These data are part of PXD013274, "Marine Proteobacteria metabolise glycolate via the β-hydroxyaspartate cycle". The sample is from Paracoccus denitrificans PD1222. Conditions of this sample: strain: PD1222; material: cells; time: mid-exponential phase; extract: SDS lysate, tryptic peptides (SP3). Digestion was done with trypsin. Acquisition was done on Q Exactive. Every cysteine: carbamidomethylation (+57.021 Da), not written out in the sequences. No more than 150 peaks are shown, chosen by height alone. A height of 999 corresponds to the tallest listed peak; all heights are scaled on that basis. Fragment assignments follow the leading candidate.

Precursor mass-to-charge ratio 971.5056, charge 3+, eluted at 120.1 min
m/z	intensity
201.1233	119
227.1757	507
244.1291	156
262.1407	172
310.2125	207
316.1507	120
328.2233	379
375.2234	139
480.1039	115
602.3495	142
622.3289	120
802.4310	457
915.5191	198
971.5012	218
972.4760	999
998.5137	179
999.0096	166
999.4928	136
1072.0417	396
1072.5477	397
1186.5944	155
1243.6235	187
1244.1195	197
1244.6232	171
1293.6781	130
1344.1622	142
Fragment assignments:
m/z 262.1407: y2 +DK
m/z 375.2234: y3 +L
m/z 602.3495: y6 +GGI
m/z 802.4310: y8 +AE
m/z 915.5191: y9 +L
m/z 998.5137: y19²⁺
m/z 1072.0417: y20²⁺ +F
m/z 1243.6235: y23²⁺ +DEV
m/z 227.1757: b2 +LL
m/z 328.2233: b3 +T
m/z 999.4928: b18²⁺
m/z 244.1291: y2-H2O
m/z 310.2125: b3-H2O
m/z 971.5012: p³⁺
m/z 201.1233: internal TV
m/z 316.1507: internal TVD
m/z 999.0096: y19²⁺ M+1
m/z 1072.5477: y20²⁺ M+1
m/z 1244.1195: y23²⁺ M+1
m/z 1244.6232: y23²⁺ M+2
ID: LLTVDEVFGGWDKVTAEHLAEGGILDK [90%]
Formula: C132H206N32O42 | Precursor error: -0.6 ppm | Explained intensity: 74% | Cleavages seen: 10 of 26 | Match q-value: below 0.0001 | Protein: Sulfate ABC transporter, periplasmic sulfate-binding protein (Pden_1798, A1B301) | Species: Paracoccus denitrificans | Measured neutral mass: 2911.495 Da